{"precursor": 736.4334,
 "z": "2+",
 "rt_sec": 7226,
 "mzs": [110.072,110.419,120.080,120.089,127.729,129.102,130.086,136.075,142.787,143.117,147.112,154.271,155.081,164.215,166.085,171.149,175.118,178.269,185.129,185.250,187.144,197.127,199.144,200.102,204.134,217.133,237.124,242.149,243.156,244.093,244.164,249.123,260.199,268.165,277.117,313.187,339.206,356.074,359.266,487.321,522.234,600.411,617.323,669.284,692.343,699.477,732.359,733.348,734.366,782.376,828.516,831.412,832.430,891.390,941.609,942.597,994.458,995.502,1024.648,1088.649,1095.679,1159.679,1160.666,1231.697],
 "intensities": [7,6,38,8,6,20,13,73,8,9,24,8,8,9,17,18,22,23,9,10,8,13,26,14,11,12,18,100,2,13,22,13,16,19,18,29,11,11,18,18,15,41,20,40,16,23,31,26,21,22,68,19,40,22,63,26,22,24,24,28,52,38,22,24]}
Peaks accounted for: 147.11 is y1 +K, 260.20 is y2 +I, 359.27 is y3 +V, 487.32 is y4 +Q, 600.41 is y5 +L, 699.48 is y6 +V, 828.52 is y7 +E, 941.61 is y8 +L, 1088.65 is y9 +M[+15.9949], 1159.68 is y10 +A, 242.15 is b3 +AGL, 313.19 is b4 +A, 129.10 is y1-H2O, 130.09 is y1-NH3, 1024.65 is y9-CH4SO, 1095.68 is y10-CH4SO
First choice: AGLAAM[+15.9949]LEVLQVIK
Reliability: firm
Modified residues: oxidation on M6 | Chemical formula: C66H118N16O19S | Precursor mass error: +2.9 ppm | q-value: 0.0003 | Stretches of unproven order: A1-L3

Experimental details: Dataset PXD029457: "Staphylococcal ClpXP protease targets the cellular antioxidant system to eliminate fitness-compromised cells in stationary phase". Sample source (organism): Staphylococcus aureus. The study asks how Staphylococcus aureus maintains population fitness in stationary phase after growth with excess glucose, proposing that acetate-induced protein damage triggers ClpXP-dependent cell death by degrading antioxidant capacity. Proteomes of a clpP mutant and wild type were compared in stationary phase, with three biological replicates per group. Digest: trypsin. Spectra were acquired on Orbitrap Fusion Lumos.